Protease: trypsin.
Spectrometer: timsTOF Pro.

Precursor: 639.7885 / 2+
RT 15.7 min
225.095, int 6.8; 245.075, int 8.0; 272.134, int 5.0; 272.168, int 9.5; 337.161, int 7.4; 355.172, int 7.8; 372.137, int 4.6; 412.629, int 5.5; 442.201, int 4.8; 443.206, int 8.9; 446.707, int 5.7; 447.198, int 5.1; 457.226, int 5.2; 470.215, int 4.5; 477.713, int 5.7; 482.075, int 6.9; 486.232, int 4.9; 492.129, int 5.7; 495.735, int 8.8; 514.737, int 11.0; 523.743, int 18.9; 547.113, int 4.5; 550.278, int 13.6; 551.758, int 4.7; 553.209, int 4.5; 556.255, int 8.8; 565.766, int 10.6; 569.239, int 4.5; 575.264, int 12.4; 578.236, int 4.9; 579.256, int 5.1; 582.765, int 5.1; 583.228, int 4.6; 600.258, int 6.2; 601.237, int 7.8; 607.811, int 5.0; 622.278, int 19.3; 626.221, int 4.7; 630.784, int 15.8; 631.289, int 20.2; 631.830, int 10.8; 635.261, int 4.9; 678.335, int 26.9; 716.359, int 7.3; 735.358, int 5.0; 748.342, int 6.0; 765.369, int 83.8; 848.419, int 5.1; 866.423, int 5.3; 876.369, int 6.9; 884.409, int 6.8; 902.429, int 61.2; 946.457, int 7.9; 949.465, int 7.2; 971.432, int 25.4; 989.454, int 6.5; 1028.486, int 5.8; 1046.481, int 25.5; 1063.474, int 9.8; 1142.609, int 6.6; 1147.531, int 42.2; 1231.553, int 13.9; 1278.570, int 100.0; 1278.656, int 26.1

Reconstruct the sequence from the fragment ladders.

Precursor neutral mass is 1277.562 Da (m/z 639.7885, charge state 2+).

Beginning at water plus a proton (19.018), read the y ions from the C-terminus:
y2 272.168: +253.150 = a mass that would fit P + R
y4 550.278: +278.110 = a mass that would fit D + Y, or F + M
y5 678.335: +128.057 = Q
y6 765.369: +87.034 = S
y7 902.429: +137.060 = H
y8 989.454: +87.025 = S
y9 1046.481: +57.027 = G
y10 1147.531: +101.050 = T
Taking the last y ion from MH+ leaves 131.04 = M

Take a proton (1.007) as the start and read the b series from the N-terminus:
b? 601.237: +600.230 = a gap (residues unknown)
b? 876.369: +275.132 = a mass that would fit F + Q, or K + M(+15.99)
Beyond the last b ion, up to the whole peptide (MH+, less water): 384.19 = a gap (residues unknown)

b 876.369 plus y 550.278 differs from the neutral mass plus two protons by 147.07 = F
b 876.369 plus y 272.168 differs from the neutral mass plus two protons by 131.04 = M

These singly charged ions give only part of the sequence: MTGSHSQFM(253.150 Da).

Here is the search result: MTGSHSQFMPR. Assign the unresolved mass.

PR accounts for the 253.150 gap (calc. 253.154).
Total: 1277.565 Da calculated, 1277.562 Da from the precursor.

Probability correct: 0.99
Fragment ions:
| m/z | ion |
|---|---|
| 225.095 | internal SH |
| 272.168 | y2 |
| 443.206 | y7-NH3++ |
| 486.232 | y8-H2O++ |
| 514.737 | y9-H2O++ |
| 523.743 | y9++ |
| 550.278 | y4 |
| 583.228 | b6-H2O |
| 601.237 | b6 |
| 630.784 | precursor-H2O++ |
| 631.289 | precursor-H2O++ iso1 |
| 678.335 | y5 |
| 748.342 | y6-NH3 |
| 765.369 | y6 |
| 876.369 | b8 |
| 884.409 | y7-H2O |
| 902.429 | y7 |
| 989.454 | y8 |
| 1046.481 | y9 |
| 1147.531 | y10 |
| 1278.570 | precursor |